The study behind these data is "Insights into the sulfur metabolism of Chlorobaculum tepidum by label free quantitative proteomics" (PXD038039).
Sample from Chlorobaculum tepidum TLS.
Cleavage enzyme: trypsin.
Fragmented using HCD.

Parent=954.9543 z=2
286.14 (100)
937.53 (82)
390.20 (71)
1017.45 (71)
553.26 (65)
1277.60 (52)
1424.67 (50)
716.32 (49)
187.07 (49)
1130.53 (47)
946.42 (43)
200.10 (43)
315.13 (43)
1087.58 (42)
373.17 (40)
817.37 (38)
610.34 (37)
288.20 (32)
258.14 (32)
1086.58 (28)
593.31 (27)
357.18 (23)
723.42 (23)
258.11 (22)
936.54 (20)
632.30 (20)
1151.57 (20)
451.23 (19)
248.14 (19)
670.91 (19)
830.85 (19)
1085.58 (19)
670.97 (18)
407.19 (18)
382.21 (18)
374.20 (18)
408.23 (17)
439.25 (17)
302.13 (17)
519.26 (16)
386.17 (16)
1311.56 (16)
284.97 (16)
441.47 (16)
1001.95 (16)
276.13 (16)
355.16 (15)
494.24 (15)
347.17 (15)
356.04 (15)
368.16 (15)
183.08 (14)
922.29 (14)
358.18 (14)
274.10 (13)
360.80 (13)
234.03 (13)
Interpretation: VADAQFFLAETYYNEK (very strong)
Modifications: none; Error: -0.1 ppm; Intensity explained: 59%; Cleavages seen: 11 of 15; Source protein: Outer membrane lipoprotein BamD-like domain-containing protein (CT0640, Q8KEP6); Protein's organism: Chlorobaculum tepidum
What each peak is: b3+ (286.14); y3+ (390.20); y8+ (1017.45); y4+ (553.26); y10+ (1277.60); y11+ (1424.67); y5+ (716.32); AD internal (187.07); y9+ (1130.53); y7+ (946.42); AQ internal (200.10); DAQ internal (315.13); y3-NH3+ (373.17); y6+ (817.37); a3+ (258.14); b4+ (357.18); ADA internal (258.11); b6+ (632.30); QF-CO internal (248.14); FFL internal (408.23); AET internal (302.13); ADAQ internal (386.17); QF internal (276.13); AQFF internal (494.24); AQF internal (347.17)